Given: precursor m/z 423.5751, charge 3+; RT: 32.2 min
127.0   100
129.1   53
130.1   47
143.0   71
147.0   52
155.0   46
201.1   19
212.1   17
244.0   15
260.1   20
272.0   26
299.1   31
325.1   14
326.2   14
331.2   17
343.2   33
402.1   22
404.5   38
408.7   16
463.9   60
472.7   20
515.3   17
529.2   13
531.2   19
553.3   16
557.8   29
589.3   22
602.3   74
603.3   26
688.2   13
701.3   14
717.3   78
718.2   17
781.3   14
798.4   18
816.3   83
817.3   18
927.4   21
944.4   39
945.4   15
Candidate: GPGLQVWRVEK
Confidence: 99%
Not ruled out: none in contention
PTMs: none
Calculated monoisotopic mass: 1267.7037 Da
Mass error: -0.2 ppm
Backbone bonds with an ion: 8 of 10
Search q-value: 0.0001
From protein: Gelsolin (gsn.S, A0A8J0TN99)
Measured neutral mass: 1267.703 Da
Order not fixed by the main ion series: R8-E10
Assignments:
127.0   100 (a2)
129.1   53 (y1-H2O)
130.1   47 (unassigned)
143.0   71 (unassigned)
147.0   52 (y1)
155.0   46 (b2)
201.1   19 (unassigned)
212.1   17 (b3)
244.0   15 (unassigned)
260.1   20 (unassigned)
272.0   26 (unassigned)
299.1   31 (unassigned)
325.1   14 (b4)
326.2   14 (unassigned)
331.2   17 (unassigned)
343.2   33 (unassigned)
402.1   22 (unassigned)
404.5   38 (y10+++)
408.7   16 (y6++)
463.9   60 (unassigned)
472.7   20 (y7++)
515.3   17 (unassigned)
529.2   13 (y8++)
531.2   19 (y4)
553.3   16 (b10-NH3++ or b10-H2O++)
557.8   29 (y9++)
589.3   22 (unassigned)
602.3   74 (unassigned)
603.3   26 (unassigned)
688.2   13 (unassigned)
701.3   14 (unassigned)
717.3   78 (y5)
718.2   17 (y5 isotope)
781.3   14 (unassigned)
798.4   18 (unassigned)
816.3   83 (y6)
817.3   18 (y6 isotope)
927.4   21 (y7-NH3)
944.4   39 (y7)
945.4   15 (y7 isotope)

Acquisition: Species of origin: Xenopus laevis. Recorded for this sample: material: egg extract; extract: biotinylated H3.3 N-terminal tail peptide pull-down, streptavidin beads. Proteins were subjected to digestion with trypsin. Data were collected with HCD fragmentation on Orbitrap Fusion. Fragment tolerance: 0.5 m/z.